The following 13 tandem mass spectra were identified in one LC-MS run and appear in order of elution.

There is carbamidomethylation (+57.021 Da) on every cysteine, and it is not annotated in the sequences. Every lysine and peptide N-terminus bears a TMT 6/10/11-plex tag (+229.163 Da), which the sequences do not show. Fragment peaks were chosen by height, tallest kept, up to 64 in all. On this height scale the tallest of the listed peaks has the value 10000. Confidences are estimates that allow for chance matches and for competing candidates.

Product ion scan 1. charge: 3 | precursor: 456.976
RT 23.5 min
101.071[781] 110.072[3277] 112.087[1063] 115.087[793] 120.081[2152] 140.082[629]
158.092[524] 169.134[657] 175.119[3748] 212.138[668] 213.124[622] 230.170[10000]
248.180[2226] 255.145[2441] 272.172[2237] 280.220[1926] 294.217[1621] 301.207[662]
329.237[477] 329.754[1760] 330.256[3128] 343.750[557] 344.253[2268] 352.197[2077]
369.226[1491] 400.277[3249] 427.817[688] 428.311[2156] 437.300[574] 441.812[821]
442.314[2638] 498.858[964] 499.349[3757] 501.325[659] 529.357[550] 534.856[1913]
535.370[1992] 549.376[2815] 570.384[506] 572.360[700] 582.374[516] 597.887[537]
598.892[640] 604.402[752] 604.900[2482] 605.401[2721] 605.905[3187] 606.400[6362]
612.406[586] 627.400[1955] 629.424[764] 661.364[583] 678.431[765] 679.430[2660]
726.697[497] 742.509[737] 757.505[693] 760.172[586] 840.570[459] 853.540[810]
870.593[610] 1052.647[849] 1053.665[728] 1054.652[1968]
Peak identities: 101.071 = imm Q; 112.087 = imm R-NH3; 158.092 = y1-NH3; 175.119 = y1; 230.170 = tag ion; 255.145 = y2-NH3; 272.172 = y2; 301.207 = b1; 400.277 = b2; 499.349 = b3; 534.856 = y7^2; 549.376 = b6^2; 612.406 = y3-NH3; 627.400 = b4; 629.424 = y3; 742.509 = y4; 853.540 = y5-NH3
Putative peptide: AVVQLKPR (99%)
Chemical formula: C57[13C]8H115N15[15N]2O14
Source protein: Plectin (PLEC, Q15149)

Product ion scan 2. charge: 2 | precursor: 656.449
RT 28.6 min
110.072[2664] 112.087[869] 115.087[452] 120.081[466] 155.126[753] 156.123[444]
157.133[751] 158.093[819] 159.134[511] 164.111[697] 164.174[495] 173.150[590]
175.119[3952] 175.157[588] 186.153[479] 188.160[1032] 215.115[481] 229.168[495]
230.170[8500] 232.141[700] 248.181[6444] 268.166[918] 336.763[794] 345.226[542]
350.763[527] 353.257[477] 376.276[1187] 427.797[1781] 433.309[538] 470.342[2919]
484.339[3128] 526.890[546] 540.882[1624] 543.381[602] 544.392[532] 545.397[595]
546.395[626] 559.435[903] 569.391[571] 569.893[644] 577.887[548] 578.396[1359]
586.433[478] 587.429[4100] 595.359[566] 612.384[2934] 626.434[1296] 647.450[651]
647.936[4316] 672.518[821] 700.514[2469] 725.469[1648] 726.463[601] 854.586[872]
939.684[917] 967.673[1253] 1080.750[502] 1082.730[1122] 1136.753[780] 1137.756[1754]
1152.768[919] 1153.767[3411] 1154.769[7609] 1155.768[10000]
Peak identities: 112.087 = imm R-NH3; 158.093 = y1-NH3; 175.119 = y1; 215.115 = y2-NH3; 230.170 = tag ion; 232.141 = y2; 268.166 = internal LPG; 345.226 = y3; 427.797 = b4^2; 484.339 = b5^2; 540.882 = b6^2; 559.435 = a1; 569.391 = b7^2; 569.893 = b7^2 M+1; 587.429 = b1; 595.359 = y6-NH3; 612.384 = y6; 647.450 = prec-H2O^2; 647.936 = prec-NH3^2; 672.518 = a2; 700.514 = b2; 725.469 = y7; 854.586 = b4; 967.673 = b5; 1080.750 = b6
Putative peptide: KLPGIIGR (99%)
Chemical formula: C55[13C]8H112N14[15N]2O13
Source protein: Histamine N-methyltransferase (HNMT, P50135)

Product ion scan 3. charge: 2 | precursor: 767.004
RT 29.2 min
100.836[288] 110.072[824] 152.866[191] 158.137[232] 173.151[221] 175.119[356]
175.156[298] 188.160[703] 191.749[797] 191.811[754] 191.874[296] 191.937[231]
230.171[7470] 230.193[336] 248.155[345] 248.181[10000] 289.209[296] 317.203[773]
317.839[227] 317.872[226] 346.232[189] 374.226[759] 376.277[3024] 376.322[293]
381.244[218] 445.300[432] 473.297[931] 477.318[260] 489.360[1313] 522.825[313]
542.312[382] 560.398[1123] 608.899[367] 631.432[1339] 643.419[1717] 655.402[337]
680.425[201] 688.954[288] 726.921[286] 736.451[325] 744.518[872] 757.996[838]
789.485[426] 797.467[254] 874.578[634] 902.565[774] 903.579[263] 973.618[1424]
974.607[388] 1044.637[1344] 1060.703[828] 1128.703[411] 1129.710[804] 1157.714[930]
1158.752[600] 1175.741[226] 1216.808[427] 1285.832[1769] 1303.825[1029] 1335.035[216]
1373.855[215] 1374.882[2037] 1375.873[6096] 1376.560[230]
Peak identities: 230.171 = tag ion; 289.209 = a1; 317.203 = b1; 346.232 = a2; 374.226 = b2; 376.277 = y1; 489.360 = y2; 522.825 = b6^2; 560.398 = y3; 608.899 = y7^2; 757.996 = prec-H2O^2; 973.618 = b5; 1044.637 = b6; 1157.714 = b7; 1216.808 = y7
Putative peptide: SGLEKAIK (90%)
Chemical formula: C61[13C]12H128N13[15N]3O18
Source protein: Activating signal cointegrator 1 (TRIP4, Q15650)

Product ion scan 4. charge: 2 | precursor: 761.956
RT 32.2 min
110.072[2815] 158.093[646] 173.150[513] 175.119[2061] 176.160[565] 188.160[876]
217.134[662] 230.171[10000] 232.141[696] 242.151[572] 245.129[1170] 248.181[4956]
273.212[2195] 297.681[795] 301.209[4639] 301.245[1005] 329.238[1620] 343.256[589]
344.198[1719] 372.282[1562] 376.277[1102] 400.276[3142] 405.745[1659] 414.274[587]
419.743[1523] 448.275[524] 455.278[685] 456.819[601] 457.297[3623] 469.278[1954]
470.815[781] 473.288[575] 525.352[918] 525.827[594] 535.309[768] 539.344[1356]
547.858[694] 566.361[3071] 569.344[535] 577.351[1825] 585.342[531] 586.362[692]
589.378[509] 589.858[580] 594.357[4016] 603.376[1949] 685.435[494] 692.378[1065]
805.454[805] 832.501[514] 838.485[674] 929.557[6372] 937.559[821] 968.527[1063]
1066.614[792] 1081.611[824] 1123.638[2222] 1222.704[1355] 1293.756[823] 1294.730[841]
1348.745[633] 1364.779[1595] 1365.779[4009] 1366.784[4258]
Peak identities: 110.072 = imm H; 158.093 = y1-NH3; 175.119 = y1; 217.134 = internal PF-CO; 230.171 = tag ion; 232.141 = y2; 242.151 = internal IQ; 245.129 = internal PF; 273.212 = a1; 301.209 = b1; 344.198 = internal PFV; 372.282 = a2; 400.276 = b2; 419.743 = b6^2; 457.297 = b3; 469.278 = b7^2; 473.288 = y4; 525.827 = b8^2; 566.361 = a4; 569.344 = y5-NH3; 585.342 = internal PFVIQ; 586.362 = y5; 589.858 = b9^2; 594.357 = b4; 685.435 = y6; 832.501 = y7; 838.485 = b6; 929.557 = y8; 937.559 = b7; 1066.614 = y9; 1123.638 = y10; 1222.704 = y11
Putative peptide: AVGHPFVIQLGR (99%)
Chemical formula: C68[13C]4H116N19[15N]O16
Source protein: Exportin-1 (XPO1, O14980)

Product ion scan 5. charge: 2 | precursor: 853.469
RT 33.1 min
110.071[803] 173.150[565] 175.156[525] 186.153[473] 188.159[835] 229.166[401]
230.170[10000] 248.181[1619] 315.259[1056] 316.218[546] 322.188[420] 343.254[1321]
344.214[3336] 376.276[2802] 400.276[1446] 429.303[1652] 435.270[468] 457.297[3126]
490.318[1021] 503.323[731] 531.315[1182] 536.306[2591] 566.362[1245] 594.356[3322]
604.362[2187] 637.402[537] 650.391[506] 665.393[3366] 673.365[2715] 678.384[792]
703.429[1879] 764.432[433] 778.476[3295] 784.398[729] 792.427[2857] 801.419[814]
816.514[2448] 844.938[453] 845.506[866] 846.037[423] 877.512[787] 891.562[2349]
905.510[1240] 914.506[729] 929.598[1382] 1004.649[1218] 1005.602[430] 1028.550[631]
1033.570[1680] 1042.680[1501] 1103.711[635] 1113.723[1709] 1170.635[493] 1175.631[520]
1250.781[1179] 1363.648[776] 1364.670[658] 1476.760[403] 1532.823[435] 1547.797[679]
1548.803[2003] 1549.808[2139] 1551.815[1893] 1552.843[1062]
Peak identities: 110.071 = imm H; 230.170 = tag ion; 315.259 = a1; 343.254 = b1; 376.276 = y1; 400.276 = b2; 503.323 = a3; 531.315 = b3; 536.306 = y2; 650.391 = a4; 673.365 = y3; 678.384 = b4; 764.432 = a5; 784.398 = y4-NH3; 792.427 = b5; 801.419 = y4; 877.512 = a6; 905.510 = b6; 914.506 = y5; 1028.550 = y6; 1033.570 = b7; 1170.635 = b8
Putative peptide: LGMFNIQHCK (99%)
Chemical formula: C70[13C]8H126N18[15N]2O18S2
Source protein: Alpha-1-antitrypsin (SERPINA1, P01009)
Probable co-eluting peptide: NLHALILVNNK/2 at m/z 854.04, with 457.297 = b2; 490.318 = y2; 594.356 = b3; 604.362 = y3; 665.393 = b4; 703.429 = y4; 778.476 = b5; 816.514 = y5; 891.562 = b6; 929.598 = y6; 1004.649 = b7; 1042.680 = y7; 1103.711 = b8; 1113.723 = y8; 1250.781 = y9

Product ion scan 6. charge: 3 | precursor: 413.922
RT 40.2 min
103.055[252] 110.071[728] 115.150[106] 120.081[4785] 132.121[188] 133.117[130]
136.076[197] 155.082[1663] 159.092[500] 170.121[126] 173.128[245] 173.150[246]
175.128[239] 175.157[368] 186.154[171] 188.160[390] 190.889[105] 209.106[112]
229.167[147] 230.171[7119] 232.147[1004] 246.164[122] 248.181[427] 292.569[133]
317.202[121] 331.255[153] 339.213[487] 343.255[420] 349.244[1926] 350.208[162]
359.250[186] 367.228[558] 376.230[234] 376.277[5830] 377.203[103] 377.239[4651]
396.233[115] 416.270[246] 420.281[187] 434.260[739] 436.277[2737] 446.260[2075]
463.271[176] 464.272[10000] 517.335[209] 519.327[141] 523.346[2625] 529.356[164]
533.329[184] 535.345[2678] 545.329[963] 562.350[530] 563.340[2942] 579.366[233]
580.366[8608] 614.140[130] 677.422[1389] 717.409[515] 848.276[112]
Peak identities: 120.081 = imm F; 155.082 = internal PG; 230.171 = tag ion; 339.213 = y4^2; 349.244 = a1; 359.250 = y1-NH3; 376.277 = y1; 377.239 = b1; 436.277 = a2; 446.260 = b2-H2O; 464.272 = b2; 523.346 = y2; 535.345 = a3; 545.329 = b3-H2O; 563.340 = b3; 580.366 = y3; 677.422 = y4; 717.409 = b5
Putative peptide: FSVPGFK (99%)
Chemical formula: C55[13C]8H96N10[15N]2O13
Source protein: Neuroblast differentiation-associated protein AHNAK (AHNAK, Q09666)

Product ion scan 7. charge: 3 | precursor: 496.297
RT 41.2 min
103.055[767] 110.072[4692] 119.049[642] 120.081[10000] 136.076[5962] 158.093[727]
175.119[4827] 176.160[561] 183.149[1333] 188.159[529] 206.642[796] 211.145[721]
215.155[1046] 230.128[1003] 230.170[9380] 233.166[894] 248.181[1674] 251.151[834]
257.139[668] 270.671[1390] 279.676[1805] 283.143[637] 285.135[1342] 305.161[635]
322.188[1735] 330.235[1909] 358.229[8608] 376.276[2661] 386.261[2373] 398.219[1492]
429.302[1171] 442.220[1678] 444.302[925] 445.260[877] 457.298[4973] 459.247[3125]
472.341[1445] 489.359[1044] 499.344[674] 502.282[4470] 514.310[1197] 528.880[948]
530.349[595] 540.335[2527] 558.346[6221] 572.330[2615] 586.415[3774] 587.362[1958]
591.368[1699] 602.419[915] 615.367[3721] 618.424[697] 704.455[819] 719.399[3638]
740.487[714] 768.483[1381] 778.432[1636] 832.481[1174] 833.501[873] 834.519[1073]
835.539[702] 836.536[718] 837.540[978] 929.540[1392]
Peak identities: 110.072 = imm H; 120.081 = imm F; 158.093 = y1-NH3; 175.119 = y1; 183.149 = internal PL-CO; 211.145 = internal PL; 230.128 = y3^2; 230.170 = tag ion; 251.151 = internal IH; 257.139 = internal HF-CO; 285.135 = internal HF; 305.161 = y2-NH3; 322.188 = y2; 330.235 = a1; 358.229 = b1; 398.219 = internal FIH; 429.302 = a2; 442.220 = y3-NH3; 457.298 = b2; 459.247 = y3; 530.349 = a3; 540.335 = b3-H2O; 558.346 = b3; 572.330 = y4; 719.399 = y5; 740.487 = a5; 768.483 = b5; 832.481 = y6; 929.540 = y7
Putative peptide: QVTPLFIHFR (99%)
Chemical formula: C69[13C]4H112N17[15N]O15
Source protein: Aminopeptidase N (ANPEP, P15144)

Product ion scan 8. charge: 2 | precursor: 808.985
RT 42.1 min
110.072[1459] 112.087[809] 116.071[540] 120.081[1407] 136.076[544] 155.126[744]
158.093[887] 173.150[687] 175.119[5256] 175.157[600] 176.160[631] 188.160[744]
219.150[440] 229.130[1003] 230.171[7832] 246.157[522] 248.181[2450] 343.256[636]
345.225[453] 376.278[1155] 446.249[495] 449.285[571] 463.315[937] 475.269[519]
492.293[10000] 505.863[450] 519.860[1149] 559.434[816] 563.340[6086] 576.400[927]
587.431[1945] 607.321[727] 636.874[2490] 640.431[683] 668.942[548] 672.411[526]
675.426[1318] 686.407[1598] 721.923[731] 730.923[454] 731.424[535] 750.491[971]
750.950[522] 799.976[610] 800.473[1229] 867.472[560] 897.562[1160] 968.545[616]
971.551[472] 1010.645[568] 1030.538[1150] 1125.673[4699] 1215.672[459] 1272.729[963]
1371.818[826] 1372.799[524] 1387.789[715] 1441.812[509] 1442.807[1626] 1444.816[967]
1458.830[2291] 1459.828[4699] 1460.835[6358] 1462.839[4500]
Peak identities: 112.087 = imm R-NH3; 120.081 = imm F; 136.076 = imm Y; 158.093 = y1-NH3; 175.119 = y1; 229.130 = y2-NH3; 230.171 = tag ion; 246.157 = y2; 345.225 = y3; 475.269 = y4-NH3; 492.293 = y4; 559.434 = a1; 563.340 = b5^2; 587.431 = b1; 607.321 = y5; 636.874 = b6^2; 686.407 = b7^2; 721.923 = b8^2; 750.491 = b2; 799.976 = prec-H2O^2; 800.473 = prec-NH3^2; 867.472 = y7; 897.562 = b3; 1010.645 = b4; 1030.538 = y8; 1125.673 = b5; 1272.729 = b6; 1371.818 = b7
Putative peptide: KYFIDFVAR (99%)
Chemical formula: C73[13C]8H123N15[15N]2O17
Source protein: Kininogen-1 (KNG1, P01042)

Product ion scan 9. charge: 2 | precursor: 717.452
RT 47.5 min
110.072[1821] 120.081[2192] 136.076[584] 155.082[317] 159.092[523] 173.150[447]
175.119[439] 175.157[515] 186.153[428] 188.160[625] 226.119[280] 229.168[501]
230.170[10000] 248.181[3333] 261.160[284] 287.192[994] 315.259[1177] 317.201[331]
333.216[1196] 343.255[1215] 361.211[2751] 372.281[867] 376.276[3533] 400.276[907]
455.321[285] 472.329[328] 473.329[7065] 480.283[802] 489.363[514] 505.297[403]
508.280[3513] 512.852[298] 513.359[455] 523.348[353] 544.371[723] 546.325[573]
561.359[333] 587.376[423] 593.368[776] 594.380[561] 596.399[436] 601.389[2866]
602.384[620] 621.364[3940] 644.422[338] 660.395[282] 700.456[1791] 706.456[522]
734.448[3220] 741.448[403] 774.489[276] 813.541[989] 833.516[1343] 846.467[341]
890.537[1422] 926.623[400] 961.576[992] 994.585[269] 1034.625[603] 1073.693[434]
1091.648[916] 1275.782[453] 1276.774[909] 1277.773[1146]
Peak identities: 120.081 = imm F; 226.119 = internal GAP; 230.170 = tag ion; 261.160 = internal FL; 333.216 = a1; 361.211 = b1; 376.276 = y1; 455.321 = y2-H2O; 473.329 = y2; 480.283 = a2; 508.280 = b2; 544.371 = y3; 593.368 = a3; 601.389 = y4; 621.364 = b3; 700.456 = y5; 706.456 = a4; 734.448 = b4; 813.541 = y6; 833.516 = b5; 890.537 = b6; 926.623 = y7; 961.576 = b7; 1073.693 = y8
Putative peptide: MFLLVGAPK (99%)
Chemical formula: C63[13C]8H118N12[15N]2O14S
Source protein: Integrin alpha-V (ITGAV, P06756)

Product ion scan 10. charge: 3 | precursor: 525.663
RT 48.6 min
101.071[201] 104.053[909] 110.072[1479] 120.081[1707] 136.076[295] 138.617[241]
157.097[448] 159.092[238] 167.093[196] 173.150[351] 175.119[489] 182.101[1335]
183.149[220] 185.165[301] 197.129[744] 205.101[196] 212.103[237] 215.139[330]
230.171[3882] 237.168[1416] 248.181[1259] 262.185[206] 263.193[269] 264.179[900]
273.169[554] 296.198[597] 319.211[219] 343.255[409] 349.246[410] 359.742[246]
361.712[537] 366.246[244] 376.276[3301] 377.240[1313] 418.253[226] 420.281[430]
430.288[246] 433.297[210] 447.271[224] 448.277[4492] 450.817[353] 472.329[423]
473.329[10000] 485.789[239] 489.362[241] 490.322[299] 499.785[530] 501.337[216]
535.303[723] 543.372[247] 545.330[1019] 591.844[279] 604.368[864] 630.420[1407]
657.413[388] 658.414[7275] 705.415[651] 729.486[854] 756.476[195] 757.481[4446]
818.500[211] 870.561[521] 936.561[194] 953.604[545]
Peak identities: 104.053 = imm M; 120.081 = imm F; 197.129 = internal LT-H2O; 215.139 = internal LT; 230.171 = tag ion; 237.168 = y2^2; 349.246 = a1; 376.276 = y1; 377.240 = b1; 420.281 = a2; 448.277 = b2; 473.329 = y2; 545.330 = b3; 604.368 = y3; 630.420 = a4; 658.414 = b4; 705.415 = y4; 729.486 = a5; 757.481 = b5; 818.500 = y5; 870.561 = b6; 953.604 = b7-H2O
Putative peptide: FAPIVLTMPK (99%)
Chemical formula: C70[13C]8H129N13[15N]2O16S
Source protein: Cartilage intermediate layer protein 1 (CILP, O75339)

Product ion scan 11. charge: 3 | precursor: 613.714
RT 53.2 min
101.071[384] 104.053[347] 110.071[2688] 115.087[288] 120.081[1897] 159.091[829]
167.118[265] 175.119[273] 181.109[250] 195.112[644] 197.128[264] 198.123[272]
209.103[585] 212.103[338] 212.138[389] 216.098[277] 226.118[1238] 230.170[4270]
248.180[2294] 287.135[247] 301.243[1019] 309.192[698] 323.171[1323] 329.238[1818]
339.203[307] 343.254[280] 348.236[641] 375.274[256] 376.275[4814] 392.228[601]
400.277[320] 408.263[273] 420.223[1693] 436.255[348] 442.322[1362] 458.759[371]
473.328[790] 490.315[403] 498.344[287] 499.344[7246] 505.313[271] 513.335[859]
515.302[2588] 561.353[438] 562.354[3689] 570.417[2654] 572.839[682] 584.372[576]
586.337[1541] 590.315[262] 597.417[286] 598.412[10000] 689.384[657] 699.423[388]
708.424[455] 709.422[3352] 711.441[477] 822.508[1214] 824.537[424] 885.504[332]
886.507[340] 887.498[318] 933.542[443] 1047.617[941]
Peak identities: 101.071 = imm Q; 120.081 = imm F; 159.091 = imm W; 167.118 = internal PP-CO; 195.112 = internal PP; 197.128 = internal VP; 198.123 = internal PQ-CO; 226.118 = internal PQ; 230.170 = tag ion; 301.243 = a1; 323.171 = internal PPQ; 329.238 = b1; 339.203 = internal PQI; 376.275 = y1; 420.223 = internal PPPQ; 436.255 = internal PPQI; 442.322 = b2; 499.344 = b3; 562.354 = y2; 570.417 = a4; 572.839 = y7^2; 598.412 = b4; 709.422 = y3; 822.508 = y4; 933.542 = y5-NH3; 1047.617 = y6
Putative peptide: VLGVPPPQIFWK (99%)
Chemical formula: C86[13C]8H145N17[15N]2O18
Source protein: Palladin (PALLD, Q8WX93)

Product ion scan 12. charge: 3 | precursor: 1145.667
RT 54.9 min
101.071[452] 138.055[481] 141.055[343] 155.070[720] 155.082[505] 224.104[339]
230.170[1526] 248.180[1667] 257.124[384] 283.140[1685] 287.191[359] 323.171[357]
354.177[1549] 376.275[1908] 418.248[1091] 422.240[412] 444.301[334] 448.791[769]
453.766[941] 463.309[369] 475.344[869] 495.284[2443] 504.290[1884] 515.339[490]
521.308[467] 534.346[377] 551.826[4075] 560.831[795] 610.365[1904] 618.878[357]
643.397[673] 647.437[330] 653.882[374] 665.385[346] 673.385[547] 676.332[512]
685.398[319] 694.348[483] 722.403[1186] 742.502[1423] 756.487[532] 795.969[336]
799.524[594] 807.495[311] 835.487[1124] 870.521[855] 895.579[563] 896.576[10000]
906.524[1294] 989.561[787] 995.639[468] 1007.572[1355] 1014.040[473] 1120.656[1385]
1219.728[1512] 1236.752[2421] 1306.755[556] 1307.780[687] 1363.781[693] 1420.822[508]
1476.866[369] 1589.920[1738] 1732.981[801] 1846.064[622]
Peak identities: 101.071 = imm Q; 155.082 = internal PG; 230.170 = tag ion; 257.124 = internal GQA; 283.140 = internal PGQ; 287.191 = b1; 354.177 = internal PGQA; 376.275 = y1; 422.240 = internal PGPGL; 448.791 = y7^2; 475.344 = y2; 521.308 = internal PGPGLV; 610.365 = y11-NH3^2; 618.878 = y11^2; 665.385 = b5; 722.403 = b6; 742.502 = y5; 799.524 = y6; 807.495 = a7; 835.487 = b7; 896.576 = y7; 906.524 = b8; 989.561 = b9-H2O; 995.639 = y8; 1007.572 = b9; 1120.656 = b10; 1219.728 = b11; 1236.752 = y11; 1306.755 = b12; 1307.780 = y12; 1363.781 = b13; 1476.866 = b14; 1589.920 = y15; 1732.981 = b18; 1846.064 = b19
Putative peptide: GPPPSGIATLVSGIAGGAIPGQAPGSVPGPGLVK (99%)
Chemical formula: C150[13C]8H262N38[15N]2O44
Source protein: Isoform 3 of Dynactin subunit 1 (DCTN1, Q14203-3)

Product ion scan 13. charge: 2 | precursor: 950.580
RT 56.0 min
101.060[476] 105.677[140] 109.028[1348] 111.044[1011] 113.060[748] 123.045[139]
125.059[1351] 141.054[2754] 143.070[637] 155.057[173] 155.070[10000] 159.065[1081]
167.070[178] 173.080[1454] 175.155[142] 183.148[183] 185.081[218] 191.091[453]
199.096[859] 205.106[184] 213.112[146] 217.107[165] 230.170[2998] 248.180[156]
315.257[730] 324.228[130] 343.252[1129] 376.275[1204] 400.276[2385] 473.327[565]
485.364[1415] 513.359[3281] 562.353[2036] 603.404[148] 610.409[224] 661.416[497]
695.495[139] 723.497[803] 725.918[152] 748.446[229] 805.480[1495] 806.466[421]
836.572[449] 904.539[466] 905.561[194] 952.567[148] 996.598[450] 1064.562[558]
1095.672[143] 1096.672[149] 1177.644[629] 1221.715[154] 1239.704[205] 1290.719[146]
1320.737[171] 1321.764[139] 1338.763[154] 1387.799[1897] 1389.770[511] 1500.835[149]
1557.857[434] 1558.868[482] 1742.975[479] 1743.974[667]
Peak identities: 230.170 = tag ion; 315.257 = a1; 324.228 = internal LPI; 343.252 = b1; 376.275 = y1; 400.276 = b2; 485.364 = a3; 513.359 = b3; 562.353 = y2; 610.409 = b4; 661.416 = y3; 695.495 = a5; 723.497 = b5; 748.446 = y4; 805.480 = y5; 836.572 = b6; 904.539 = y6; 996.598 = b7; 1064.562 = y7; 1095.672 = b8; 1096.672 = b8 M+1; 1177.644 = y8; 1221.715 = b10-H2O; 1239.704 = b10; 1290.719 = y9; 1387.799 = y10
Putative peptide: IGLPILCVGSVWK (99%)
Chemical formula: C84[13C]8H152N18[15N]2O20S
Source protein: N-acetyl-D-glucosamine kinase (NAGK, Q9UJ70)

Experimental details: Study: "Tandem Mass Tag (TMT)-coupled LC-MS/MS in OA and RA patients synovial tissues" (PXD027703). Source species: Homo sapiens. Experimental condition: run type: fraction series; material: synovial tissue; mixed groups: rheumatoid arthritis pools and osteoarthritis pools; extract: high pH reversed-phase peptide fraction. enzyme=trypsin. Instrument and fragmentation method: Q Exactive, HCD.